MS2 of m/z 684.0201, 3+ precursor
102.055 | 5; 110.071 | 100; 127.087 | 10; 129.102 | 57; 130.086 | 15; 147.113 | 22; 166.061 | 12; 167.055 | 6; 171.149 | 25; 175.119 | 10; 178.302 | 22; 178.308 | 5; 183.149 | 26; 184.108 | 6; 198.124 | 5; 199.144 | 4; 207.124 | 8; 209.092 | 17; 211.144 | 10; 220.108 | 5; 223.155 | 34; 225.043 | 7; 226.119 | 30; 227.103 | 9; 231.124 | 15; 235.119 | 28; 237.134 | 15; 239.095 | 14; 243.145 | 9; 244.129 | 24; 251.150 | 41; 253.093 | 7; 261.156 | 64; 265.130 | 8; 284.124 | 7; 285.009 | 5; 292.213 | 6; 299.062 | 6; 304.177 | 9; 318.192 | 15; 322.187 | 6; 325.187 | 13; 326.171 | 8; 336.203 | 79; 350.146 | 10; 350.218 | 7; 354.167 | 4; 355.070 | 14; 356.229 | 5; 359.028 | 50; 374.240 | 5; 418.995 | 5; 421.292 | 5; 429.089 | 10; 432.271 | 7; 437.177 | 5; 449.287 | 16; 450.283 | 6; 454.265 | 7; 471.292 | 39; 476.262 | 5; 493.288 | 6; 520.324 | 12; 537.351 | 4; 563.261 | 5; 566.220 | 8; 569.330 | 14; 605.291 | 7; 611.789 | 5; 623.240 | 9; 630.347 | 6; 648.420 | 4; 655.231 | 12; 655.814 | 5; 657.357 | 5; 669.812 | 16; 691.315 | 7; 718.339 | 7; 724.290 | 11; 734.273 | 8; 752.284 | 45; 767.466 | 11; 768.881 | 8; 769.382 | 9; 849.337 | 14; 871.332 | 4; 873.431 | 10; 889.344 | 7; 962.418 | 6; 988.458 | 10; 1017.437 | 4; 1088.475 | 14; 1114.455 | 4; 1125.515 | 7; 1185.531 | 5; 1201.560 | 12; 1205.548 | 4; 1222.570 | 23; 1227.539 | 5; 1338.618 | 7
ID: VVHLAK(carb)HPHDSEGEPINK (prob. 60%)
Observed mass: 2049.038 Da
Marked peaks:
- y1, 147.113
- y2, 261.156
- y3, 374.240
- y4, 471.292
- y6, 657.357
- y8, 873.431
- y9, 988.458
- y10, 1125.515
- y10++, 563.261
- y11, 1222.570
- y11++, 611.789
- b2, 199.144
- b3, 336.203
- b4, 449.287
- b5, 520.324
- y1-H2O, 129.102
- y1-NH3, 130.086
- y2-H2O, 243.145
- y2-NH3, 244.129
- y3-H2O, 356.229
- y4-NH3, 454.265
- y11-NH3, 1205.548
- b3-H2O, 318.192
- a2, 171.149
- a4, 421.292
- GEP internal, 284.124
- HLA internal, 322.187
- PIN internal, 325.187
- PHD internal, 350.146
- VHL internal, 350.218
- PHDS internal, 437.177
- HLAK(carb) internal, 493.288
- PHDSE internal, 566.220
- PHDSEG internal, 623.240
- imm E, 102.055
- imm H, 110.071

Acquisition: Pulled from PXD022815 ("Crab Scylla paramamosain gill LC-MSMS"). Sample origin: Scylla paramamosain. The protein sample was treated with trypsin for digestion. Which instrument and fragmentation? Orbitrap Fusion Lumos and HCD.